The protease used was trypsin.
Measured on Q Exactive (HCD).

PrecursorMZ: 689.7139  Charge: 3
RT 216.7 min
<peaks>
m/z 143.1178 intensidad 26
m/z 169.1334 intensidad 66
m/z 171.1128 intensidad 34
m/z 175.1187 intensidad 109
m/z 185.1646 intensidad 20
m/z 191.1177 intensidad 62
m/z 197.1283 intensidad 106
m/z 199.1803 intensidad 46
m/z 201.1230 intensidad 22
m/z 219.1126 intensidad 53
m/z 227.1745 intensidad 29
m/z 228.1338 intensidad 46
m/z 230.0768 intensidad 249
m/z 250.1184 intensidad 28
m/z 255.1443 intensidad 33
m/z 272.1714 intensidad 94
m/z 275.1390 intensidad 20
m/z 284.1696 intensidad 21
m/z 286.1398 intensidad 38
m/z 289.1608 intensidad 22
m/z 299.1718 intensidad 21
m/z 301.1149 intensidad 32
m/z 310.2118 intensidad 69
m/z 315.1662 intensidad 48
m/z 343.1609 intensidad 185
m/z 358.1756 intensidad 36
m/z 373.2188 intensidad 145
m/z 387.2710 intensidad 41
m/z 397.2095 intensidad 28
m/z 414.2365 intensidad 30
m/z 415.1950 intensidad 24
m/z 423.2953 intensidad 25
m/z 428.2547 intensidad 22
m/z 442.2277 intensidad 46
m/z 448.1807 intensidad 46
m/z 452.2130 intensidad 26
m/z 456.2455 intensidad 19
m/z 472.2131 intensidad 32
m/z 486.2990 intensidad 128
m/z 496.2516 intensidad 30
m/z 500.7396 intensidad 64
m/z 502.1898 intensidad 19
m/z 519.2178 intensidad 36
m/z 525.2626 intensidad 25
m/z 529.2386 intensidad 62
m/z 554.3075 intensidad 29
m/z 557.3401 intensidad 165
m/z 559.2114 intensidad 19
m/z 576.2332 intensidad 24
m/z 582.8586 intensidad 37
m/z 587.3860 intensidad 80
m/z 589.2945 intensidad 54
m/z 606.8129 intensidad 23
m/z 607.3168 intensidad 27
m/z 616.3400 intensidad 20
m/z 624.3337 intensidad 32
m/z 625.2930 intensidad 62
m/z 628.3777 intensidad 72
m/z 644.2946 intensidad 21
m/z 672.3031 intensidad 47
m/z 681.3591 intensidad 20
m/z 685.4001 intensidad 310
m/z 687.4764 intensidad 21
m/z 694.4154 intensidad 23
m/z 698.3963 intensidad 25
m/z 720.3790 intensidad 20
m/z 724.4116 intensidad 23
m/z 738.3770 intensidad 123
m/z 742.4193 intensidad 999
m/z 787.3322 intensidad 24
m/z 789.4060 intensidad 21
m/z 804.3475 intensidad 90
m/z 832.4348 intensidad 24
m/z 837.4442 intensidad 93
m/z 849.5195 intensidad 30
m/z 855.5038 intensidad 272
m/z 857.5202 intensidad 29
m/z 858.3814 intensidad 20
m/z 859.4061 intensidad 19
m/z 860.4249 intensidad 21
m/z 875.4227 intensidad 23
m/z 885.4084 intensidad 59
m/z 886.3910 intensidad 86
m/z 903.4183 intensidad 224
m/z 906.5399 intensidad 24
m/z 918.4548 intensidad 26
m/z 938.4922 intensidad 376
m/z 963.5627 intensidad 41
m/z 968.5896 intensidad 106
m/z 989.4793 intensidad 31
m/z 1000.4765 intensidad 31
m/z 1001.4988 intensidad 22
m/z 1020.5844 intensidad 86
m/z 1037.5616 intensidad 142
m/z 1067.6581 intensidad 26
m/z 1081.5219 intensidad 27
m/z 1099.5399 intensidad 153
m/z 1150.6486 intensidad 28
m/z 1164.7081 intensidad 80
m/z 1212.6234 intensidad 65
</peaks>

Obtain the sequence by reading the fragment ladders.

The 3+ precursor ion, m/z 689.7139, has neutral mass 2066.120 Da.

For the y series, read from the C-terminus and start from water plus a proton (19.018):
y1 175.1187: +156.1009 = R
y2 272.1714: +97.0527 = P
y3 373.2188: +101.0474 = T
y4 486.2990: +113.0802 = L/I
y5 557.3401: +71.0411 = A
y6 628.3777: +71.0376 = A
y7 685.4001: +57.0224 = G
y8 742.4193: +57.0192 = G
y9 855.5038: +113.0845 = L/I
y10 968.5896: +113.0858 = L/I
y11 1067.6581: +99.0685 = V
y12 1164.7081: +97.0500 = P
Intact peptide (MH+) less the final y ion: 902.42 = a stretch of undetermined residues

With a proton (1.007) as the starting point, the b ladder from the N-terminus reads:
b2 219.1126: +218.1053 = maybe A + F; order not shown
b4 448.1807: +229.0681 = maybe D + N; order not shown
b5 519.2178: +71.0371 = A
b? 804.3475: +285.1297 = maybe E + R, or V + W; order not shown
b? 903.4183: +99.0708 = V
b? 1000.4765: +97.0582 = P
b? 1099.5399: +99.0634 = V
b? 1212.6234: +113.0835 = L/I

The steps fix [gap 218.1053][gap 229.0681]A[gap 285.1297]VPVLLGGAALTPR, where a mass stands for residues that they leave open. Mass does not tell L from I, so L stands for either.

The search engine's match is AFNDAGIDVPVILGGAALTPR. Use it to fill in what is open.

218.1053: AF, 218.106 by calculation
229.0681: ND, 229.070 by calculation
285.1297: GID, 285.132 by calculation
Whole peptide: calculated 2066.116 Da, measured 2066.120.

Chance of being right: 0.99
Fragment annotation: 143.1178 (GI-CO internal) | 169.1334 (VP-CO internal) | 171.1128 (GI internal) | 175.1187 (y1) | 191.1177 (a2) | 197.1283 (VP internal) | 199.1803 (IL-CO internal) | 219.1126 (b2) | 227.1745 (IL internal) | 228.1338 (LGG internal) | 230.0768 (ND internal) | 255.1443 (y2-NH3) | 272.1714 (y2) | 286.1398 (GID internal) | 299.1718 (LGGA internal) | 301.1149 (NDA internal) | 310.2118 (PVI internal) | 373.2188 (y3) | 423.2953 (PVIL internal) | 428.2547 (y9++) | 448.1807 (b4) | 486.2990 (y4) | 502.1898 (b5-NH3) | 519.2178 (b5) | 557.3401 (y5) | 559.2114 (b6-NH3) | 582.8586 (y12++) | 628.3777 (y6) | 672.3031 (b7-NH3) | 685.4001 (y7) | 724.4116 (y8-H2O) | 742.4193 (y8) | 787.3322 (b8-NH3) | 804.3475 (b8) | 855.5038 (y9) | 875.4227 (a9) | 885.4084 (b9-H2O) | 886.3910 (b9-NH3) | 903.4183 (b9) | 968.5896 (y10) | 1000.4765 (b10) | 1067.6581 (y11) | 1081.5219 (b11-H2O) | 1099.5399 (b11) | 1164.7081 (y12) | 1212.6234 (b12)